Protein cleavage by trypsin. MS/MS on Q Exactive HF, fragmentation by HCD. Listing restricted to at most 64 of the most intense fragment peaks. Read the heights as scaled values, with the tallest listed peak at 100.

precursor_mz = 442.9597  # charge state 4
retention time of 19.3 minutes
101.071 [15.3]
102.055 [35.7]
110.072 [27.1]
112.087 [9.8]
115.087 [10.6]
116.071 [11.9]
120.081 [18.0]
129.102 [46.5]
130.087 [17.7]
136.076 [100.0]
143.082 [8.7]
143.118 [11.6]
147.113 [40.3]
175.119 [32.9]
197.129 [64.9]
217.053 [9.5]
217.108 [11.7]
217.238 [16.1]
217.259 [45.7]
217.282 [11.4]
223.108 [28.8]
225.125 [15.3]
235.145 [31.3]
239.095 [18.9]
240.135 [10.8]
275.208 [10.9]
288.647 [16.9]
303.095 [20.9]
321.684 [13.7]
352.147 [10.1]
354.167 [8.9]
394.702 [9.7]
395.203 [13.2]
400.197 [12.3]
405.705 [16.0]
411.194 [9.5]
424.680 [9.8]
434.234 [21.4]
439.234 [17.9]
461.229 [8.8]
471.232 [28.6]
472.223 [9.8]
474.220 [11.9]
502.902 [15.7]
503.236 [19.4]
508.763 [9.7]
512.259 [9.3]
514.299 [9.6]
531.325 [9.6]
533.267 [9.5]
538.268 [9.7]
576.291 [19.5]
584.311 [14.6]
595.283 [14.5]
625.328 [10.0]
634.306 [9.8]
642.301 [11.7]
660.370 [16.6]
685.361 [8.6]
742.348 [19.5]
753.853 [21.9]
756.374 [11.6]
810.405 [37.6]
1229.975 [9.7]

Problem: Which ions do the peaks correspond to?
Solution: y(1) 175.119, y(3) 439.234, y(4) 576.291, y(4) 2+ 288.647, y(6) 810.405, y(6) 2+ 405.705, y(8) 2+ 538.268, y(9) 2+ 595.283, y(12) 2+ 753.853, y(12) 3+ 502.902, y(7)-NH3 2+ 461.229, a(2) 235.145, imm. Q 101.071, imm. E 102.055, imm. H 110.072, imm. R-NH3 112.087, imm. Y 136.076, y(12) 3+ M+1 503.236

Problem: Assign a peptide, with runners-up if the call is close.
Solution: VYSTENHQPHHYTR
Confidence: near certain
Also possible: none
Likely also present: RDQALTEEHAR/3 at m/z 442.56, with b(3) 400.197, b(4) 471.232, y(4) 512.259, b(6) 685.361, y(6) 742.348